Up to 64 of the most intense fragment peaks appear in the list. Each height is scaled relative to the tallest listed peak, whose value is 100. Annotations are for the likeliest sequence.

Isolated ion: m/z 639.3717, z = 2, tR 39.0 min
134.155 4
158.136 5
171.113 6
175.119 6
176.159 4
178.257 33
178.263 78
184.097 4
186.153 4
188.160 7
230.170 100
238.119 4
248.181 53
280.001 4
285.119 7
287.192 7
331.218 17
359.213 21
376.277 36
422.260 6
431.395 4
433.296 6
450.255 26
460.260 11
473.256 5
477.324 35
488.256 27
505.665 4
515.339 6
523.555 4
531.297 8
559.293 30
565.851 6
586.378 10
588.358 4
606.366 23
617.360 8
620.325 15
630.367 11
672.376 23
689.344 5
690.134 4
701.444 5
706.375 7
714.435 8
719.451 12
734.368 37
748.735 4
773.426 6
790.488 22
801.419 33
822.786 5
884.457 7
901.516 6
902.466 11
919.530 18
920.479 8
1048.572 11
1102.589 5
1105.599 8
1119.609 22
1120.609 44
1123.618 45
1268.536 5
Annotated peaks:
| m/z | ion |
|---|---|
| 376.277 | y1+ +K[TMT6plex] |
| 477.324 | y2+ +T |
| 606.366 | y3+ +E |
| 719.451 | y4+ +L |
| 790.488 | y5+ +A |
| 919.530 | y6+ +E |
| 359.213 | b1+ +[TMT6plex]-E |
| 488.256 | b2+ +E |
| 559.293 | b3+ +A |
| 672.376 | b4+ +L |
| 801.419 | b5+ +E |
| 902.466 | b6+ +T |
| 588.358 | y3-H2O+ |
| 701.444 | y4-H2O+ |
| 901.516 | y6-H2O+ |
| 884.457 | b6-H2O+ |
| 331.218 | a1+ |
| 531.297 | a3+ |
| 773.426 | a5+ |
| 630.367 | parent-H2O++ |
| 230.170 | intact tag |
Shortlist:
1) [TMT6plex]-EEALETK[TMT6plex] (firm)
Molecular formula: C50[13C]8H98N10[15N]2O19
Mass error: +0.6 ppm
Share of listed intensity explained: 45%
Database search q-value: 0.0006
Observed mass: 1276.729 Da
Order not fixed by the main ion series: none

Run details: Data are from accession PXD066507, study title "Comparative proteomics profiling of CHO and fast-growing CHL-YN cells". The sample derives from Cricetulus griseus. The sample: tmt channels: CHO-K1-IgG cells, CHL-YN-IgG cells, lung tissue (triplicates); fraction: 23. Peptides were generated by digestion with trypsin. Precursors were fragmented using HCD; instrument: Orbitrap Fusion Lumos.